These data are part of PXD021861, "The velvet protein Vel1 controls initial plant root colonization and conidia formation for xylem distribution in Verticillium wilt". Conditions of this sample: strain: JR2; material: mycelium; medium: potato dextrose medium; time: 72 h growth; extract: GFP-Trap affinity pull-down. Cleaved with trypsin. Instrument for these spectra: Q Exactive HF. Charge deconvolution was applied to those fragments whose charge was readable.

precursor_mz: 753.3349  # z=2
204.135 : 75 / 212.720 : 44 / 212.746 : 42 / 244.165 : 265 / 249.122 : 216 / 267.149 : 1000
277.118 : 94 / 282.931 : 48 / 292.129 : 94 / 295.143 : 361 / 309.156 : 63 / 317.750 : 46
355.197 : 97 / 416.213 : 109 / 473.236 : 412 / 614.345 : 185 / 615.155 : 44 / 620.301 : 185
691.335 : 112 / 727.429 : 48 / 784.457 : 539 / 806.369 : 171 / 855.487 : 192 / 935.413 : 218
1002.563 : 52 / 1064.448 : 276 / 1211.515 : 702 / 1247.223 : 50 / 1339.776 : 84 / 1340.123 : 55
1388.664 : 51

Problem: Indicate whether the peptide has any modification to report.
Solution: No modification to report.

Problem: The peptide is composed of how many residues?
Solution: Number of residues: 13.

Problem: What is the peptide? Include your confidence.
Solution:
#1 FFFEEDAFGPDGK: firm

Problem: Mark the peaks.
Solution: a2 267.149 | y11 1211.515 | y5 473.236 | b2 295.143 | y10 1064.448 | y9 935.413 | int(FE-CO) 249.122 | y6 620.301 | y8 806.369 | y7 691.335 | y4 416.213 | int(FE) 277.118 | y2 204.135

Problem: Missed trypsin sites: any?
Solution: Missed cleavages: none.